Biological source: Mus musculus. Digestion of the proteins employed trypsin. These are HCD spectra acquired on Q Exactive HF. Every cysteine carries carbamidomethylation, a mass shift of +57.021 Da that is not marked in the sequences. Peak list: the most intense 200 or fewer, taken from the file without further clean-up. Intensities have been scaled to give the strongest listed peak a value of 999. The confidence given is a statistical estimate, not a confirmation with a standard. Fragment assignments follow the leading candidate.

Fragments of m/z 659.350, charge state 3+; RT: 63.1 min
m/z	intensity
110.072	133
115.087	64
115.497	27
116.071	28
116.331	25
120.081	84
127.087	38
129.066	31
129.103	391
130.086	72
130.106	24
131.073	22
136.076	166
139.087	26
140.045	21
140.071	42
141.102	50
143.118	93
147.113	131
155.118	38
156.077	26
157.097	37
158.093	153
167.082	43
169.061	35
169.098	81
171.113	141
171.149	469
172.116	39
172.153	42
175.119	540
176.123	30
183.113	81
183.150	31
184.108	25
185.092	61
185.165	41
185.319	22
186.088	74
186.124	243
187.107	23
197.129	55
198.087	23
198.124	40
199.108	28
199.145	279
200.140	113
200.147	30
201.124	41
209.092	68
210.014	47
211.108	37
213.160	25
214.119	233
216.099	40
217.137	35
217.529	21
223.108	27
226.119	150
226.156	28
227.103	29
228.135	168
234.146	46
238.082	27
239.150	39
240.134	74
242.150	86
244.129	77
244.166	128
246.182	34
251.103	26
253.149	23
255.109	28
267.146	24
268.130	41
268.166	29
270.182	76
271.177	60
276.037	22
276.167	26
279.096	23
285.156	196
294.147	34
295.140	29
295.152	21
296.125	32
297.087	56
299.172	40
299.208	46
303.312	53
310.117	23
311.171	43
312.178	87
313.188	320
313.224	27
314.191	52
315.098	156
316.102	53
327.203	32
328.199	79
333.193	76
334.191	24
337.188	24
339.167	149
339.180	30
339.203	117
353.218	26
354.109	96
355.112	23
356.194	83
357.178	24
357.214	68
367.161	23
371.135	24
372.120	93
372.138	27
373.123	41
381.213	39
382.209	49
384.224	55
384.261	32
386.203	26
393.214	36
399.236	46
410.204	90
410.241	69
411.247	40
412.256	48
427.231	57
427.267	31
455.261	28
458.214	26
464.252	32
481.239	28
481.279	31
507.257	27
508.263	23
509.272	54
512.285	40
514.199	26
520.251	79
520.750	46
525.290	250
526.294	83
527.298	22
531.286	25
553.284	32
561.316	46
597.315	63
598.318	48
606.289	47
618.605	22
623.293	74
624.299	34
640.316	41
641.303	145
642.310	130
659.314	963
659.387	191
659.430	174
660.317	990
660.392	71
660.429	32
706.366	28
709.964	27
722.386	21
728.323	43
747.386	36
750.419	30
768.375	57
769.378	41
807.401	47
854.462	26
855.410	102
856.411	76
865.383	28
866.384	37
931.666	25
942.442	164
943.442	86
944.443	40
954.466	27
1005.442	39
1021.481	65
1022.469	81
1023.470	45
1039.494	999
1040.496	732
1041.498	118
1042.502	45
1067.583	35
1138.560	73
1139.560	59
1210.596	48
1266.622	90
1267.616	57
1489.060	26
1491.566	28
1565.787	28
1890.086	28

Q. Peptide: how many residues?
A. Its length is 19 residues.

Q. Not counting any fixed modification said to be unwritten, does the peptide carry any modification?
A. None.

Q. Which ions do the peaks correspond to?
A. {"110.072": "immonium H", "129.066": "int. GA", "143.118": "int. VA-CO", "157.097": "int. PS-CO", "158.093": "y1-NH3", "167.082": "int. PS-H2O", "171.113": "int. VA", "171.149": "a2", "172.116": "int. VA isotope", "172.153": "a2 isotope", "175.119": "y1", "176.123": "y1 isotope", "185.092": "int. PS", "186.088": "int. AN", "186.124": "int. VN-CO", "197.129": "int. VP", "198.087": "int. SQ-H2O", "199.145": "b2", "200.140": "int. NL-CO", "200.147": "b2 isotope", "214.119": "int. VN", "216.099": "int. SQ", "228.135": "int. NL", "242.150": "int. LGA", "268.166": "int. AVP", "285.156": "int. NVA", "299.172": "int. ANL", "312.178": "y2", "313.188": "b3", "314.191": "b3 isotope", "356.194": "int. ANLG", "384.224": "int. VNVA", "384.261": "a4", "412.256": "b4", "520.251": "y9 2+", "520.750": "y9 2+ isotope", "525.290": "y4", "526.294": "y4 isotope", "527.298": "y4 2nd isotope", "623.293": "y5-NH3", "624.299": "y5-NH3 isotope", "640.316": "y5", "750.419": "b8-NH3", "768.375": "y6", "769.378": "y6 isotope", "855.410": "y7", "856.411": "y7 isotope", "942.442": "y8", "943.442": "y8 isotope", "944.443": "y8 2nd isotope", "1021.481": "y9-H2O", "1022.469": "y9-NH3", "1023.470": "y9-NH3 isotope", "1039.494": "y9", "1040.496": "y9 isotope", "1041.498": "y9 2nd isotope", "1042.502": "y9 3rd isotope", "1138.560": "y10", "1139.560": "y10 isotope", "1266.622": "y12", "1267.616": "y12 isotope", "1565.787": "b16"}

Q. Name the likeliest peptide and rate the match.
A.
#1 VVNVANLGAVPSSQDNVHR | 99%